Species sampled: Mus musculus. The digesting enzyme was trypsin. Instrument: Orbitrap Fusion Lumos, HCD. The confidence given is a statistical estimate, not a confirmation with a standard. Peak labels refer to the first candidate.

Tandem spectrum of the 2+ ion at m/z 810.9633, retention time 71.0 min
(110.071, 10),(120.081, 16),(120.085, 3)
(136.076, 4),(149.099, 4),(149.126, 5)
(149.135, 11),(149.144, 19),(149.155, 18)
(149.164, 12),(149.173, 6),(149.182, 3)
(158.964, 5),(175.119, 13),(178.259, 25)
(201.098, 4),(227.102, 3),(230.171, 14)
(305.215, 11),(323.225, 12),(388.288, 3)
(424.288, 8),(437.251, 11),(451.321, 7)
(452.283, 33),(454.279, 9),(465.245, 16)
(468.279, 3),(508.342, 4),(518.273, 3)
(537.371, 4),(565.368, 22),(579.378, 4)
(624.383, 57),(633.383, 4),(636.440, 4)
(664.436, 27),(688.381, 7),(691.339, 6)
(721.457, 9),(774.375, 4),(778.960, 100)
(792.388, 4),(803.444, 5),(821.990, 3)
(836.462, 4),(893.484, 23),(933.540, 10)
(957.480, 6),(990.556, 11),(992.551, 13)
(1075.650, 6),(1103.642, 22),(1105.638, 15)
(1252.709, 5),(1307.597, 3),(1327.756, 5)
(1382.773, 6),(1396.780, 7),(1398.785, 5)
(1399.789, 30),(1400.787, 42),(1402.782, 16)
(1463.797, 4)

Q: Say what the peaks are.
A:
| m/z | ion |
|---|---|
| 175.12 | y1 +R |
| 518.27 | y4 +PVM[+15.9949] |
| 688.38 | y6 +GI |
| 957.48 | y9 +GPD |
| 452.28 | b1 +[+304.2071]-F |
| 565.37 | b2 +L |
| 664.44 | b3 +V |
| 721.46 | b4 +G |
| 933.54 | b6 +PD |
| 990.56 | b7 +G |
| 1103.64 | b8 +I |
| 454.28 | y4-CH4SO |
| 624.38 | y6-CH4SO |
| 836.46 | y8-CH4SO |
| 893.48 | y9-CH4SO |
| 992.55 | y10-CH4SO |
| 1105.64 | y11-CH4SO |
| 424.29 | a1 |
| 537.37 | a2 |
| 636.44 | a3 |
| 1075.65 | a8 |
| 778.96 | prec-CH4SO 2+ |
| 120.08 | F immonium |
| 305.22 | whole tag |

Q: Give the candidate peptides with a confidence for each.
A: [+304.2071]-FLVGPDGIPVM[+15.9949]R
Conf.: secure
Other possibilities: -

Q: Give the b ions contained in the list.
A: b1, b2, b3, b4, b6, b7 and b8.

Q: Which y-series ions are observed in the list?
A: y1, y4, y6 and y9.